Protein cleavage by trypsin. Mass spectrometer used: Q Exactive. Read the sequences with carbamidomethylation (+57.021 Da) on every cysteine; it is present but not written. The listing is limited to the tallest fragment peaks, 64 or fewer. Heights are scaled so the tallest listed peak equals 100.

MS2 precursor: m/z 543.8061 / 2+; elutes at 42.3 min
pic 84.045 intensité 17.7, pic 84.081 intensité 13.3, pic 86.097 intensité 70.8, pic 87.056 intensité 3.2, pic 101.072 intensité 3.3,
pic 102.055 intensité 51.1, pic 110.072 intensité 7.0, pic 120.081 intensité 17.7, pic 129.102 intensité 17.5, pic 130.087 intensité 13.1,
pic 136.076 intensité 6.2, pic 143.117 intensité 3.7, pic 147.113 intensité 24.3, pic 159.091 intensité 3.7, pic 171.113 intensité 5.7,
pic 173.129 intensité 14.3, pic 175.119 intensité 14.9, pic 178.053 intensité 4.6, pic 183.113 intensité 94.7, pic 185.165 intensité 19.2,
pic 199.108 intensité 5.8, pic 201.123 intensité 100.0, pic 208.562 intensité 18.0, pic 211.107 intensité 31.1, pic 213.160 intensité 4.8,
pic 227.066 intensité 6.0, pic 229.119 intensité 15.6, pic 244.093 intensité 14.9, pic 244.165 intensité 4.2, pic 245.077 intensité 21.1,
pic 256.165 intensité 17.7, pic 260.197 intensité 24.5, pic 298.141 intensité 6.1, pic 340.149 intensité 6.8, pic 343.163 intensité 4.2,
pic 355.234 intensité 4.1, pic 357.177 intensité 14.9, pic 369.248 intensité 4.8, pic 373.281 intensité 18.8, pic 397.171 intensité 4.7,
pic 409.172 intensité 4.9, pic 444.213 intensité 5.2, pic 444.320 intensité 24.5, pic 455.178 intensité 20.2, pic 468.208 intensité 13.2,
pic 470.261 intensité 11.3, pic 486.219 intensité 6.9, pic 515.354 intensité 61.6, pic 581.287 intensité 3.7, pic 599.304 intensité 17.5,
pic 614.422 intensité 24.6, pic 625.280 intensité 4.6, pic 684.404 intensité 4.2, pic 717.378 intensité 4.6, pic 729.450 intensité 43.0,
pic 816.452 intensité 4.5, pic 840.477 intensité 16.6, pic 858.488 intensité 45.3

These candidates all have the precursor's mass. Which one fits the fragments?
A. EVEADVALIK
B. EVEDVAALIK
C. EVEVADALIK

B = EVEDVAALIK. Matching the b and y ions to the spectrum gives 7 for A, 9 for B and 7 for C.

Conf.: 0.99
Peaks accounted for: 84.045 -> immonium E-H2O, 84.081 -> immonium K-NH3, 86.097 -> immonium L/I, 102.055 -> a1, 129.102 -> y1-H2O, 130.087 -> y1-NH3, 143.117 -> internal-VA-CO, 147.113 -> y1, 171.113 -> internal-VA, 201.123 -> a2, 211.107 -> b2-H2O, 227.066 -> internal-ED-H2O, 229.119 -> b2, 245.077 -> internal-ED, 256.165 -> internal-AAL, 260.197 -> y2, 340.149 -> b3-H2O, 355.234 -> internal-VAAL, 357.177 -> internal-DVAA, 369.248 -> internal-AALI, 373.281 -> y3, 444.320 -> y4, 455.178 -> b4-H2O, 515.354 -> y5, 614.422 -> y6, 625.280 -> b6-H2O, 729.450 -> y7, 840.477 -> y8-H2O, 858.488 -> y8